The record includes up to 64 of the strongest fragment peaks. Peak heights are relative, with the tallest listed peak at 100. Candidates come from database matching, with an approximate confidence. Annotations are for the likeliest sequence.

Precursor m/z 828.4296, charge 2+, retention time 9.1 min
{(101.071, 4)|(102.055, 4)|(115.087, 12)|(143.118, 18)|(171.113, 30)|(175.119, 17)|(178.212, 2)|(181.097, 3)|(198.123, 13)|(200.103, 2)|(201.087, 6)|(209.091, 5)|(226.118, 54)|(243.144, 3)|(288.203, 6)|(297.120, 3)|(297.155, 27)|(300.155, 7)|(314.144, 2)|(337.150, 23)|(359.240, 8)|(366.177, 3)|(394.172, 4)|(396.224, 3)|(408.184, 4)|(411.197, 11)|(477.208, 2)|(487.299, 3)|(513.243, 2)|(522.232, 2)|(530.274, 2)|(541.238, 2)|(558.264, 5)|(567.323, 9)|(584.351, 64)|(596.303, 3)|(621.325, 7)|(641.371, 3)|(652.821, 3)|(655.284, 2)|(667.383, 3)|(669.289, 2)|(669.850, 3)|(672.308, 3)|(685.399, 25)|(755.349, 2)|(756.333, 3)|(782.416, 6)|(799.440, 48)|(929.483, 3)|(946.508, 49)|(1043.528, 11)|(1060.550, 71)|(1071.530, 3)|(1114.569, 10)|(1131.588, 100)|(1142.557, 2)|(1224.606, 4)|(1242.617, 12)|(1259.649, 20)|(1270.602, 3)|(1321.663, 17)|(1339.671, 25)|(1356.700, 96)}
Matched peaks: 101.071 [Imm-Q], 102.055 [Imm-E], 143.118 [a2+], 171.113 [b2+], 175.119 [y1+], 198.123 [internal-PQ-CO], 200.103 [internal-QA], 201.087 [internal-AE], 226.118 [internal-PQ], 288.203 [y2+], 297.155 [internal-PQA], 300.155 [b3+], 314.144 [internal-QAN], 359.240 [y3+], 411.197 [internal-PQAN], 477.208 [internal-NFNT], 487.299 [y4+], 558.264 [internal-PQANF], 567.323 [y5-NH3+], 584.351 [y5+], 596.303 [b6+], 621.325 [y11-H2O++], 667.383 [y6-H2O+], 669.850 [y12-H2O++], 672.308 [internal-PQANFN], 685.399 [y6+], 782.416 [y7-NH3+], 799.440 [y7+], 929.483 [y8-NH3+], 946.508 [y8+], 1043.528 [y9-NH3+], 1060.550 [y9+], 1114.569 [y10-NH3+], 1131.588 [y10+], 1242.617 [y11-NH3+], 1259.649 [y11+], 1339.671 [y12-NH3+], 1356.700 [y12+]
Sequences that fit:
1. VAEPQANFNTPQALR: firm, 99%
Molecular formula: C72H114N22O23
Monoisotopic mass: 1654.8427 Da
Mass error: +1.2 ppm
Explained intensity: 87%
Measured neutral mass: 1654.845 Da
Stretches of unproven order: V1-A2

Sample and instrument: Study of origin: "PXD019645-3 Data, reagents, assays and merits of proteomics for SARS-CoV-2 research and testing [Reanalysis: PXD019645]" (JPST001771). The sample was digested using trypsin. Instrument for these spectra: Orbitrap Fusion Lumos.